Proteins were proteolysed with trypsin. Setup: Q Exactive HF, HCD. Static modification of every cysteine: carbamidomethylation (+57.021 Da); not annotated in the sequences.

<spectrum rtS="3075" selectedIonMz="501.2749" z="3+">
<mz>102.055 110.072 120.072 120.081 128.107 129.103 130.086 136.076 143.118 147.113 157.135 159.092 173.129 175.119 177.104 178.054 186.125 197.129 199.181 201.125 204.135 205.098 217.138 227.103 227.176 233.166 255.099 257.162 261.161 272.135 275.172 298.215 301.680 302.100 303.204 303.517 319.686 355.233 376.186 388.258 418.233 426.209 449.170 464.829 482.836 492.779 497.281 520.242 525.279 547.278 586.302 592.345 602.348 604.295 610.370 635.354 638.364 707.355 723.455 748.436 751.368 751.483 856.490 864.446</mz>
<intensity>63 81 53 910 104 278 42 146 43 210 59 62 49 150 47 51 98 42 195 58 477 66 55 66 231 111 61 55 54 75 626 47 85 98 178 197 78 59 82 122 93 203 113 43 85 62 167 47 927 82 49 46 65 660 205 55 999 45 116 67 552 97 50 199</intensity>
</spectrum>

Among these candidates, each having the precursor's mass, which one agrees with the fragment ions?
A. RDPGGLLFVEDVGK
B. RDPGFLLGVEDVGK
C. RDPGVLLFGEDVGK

Which one? C, RDPGVLLFGEDVGK.

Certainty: 99%
Annotated peaks: b_6 = 638.364, b_5 = 525.279, immonium F = 120.081, y_6 = 604.295, y_7 = 751.368, y_2 = 204.135, y_1-H2O = 129.103, internal LL = 227.176, y_1 = 147.113, a_6 = 610.370, b_4 = 426.209, y_8 = 864.446, internal LL-CO = 199.181, y_3 = 303.204, a_5 = 497.281, internal FGED = 449.170, internal LF-CO = 233.166, y_2-H2O = 186.125, internal GED = 302.100, y_4 = 418.233, y_5 = 547.278, y_7²⁺ = 376.186, b_6²⁺ = 319.686, b_2 = 272.135, b_4-NH3²⁺ = 205.098, immonium E = 102.055, internal LF = 261.161, y_1-NH3 = 130.086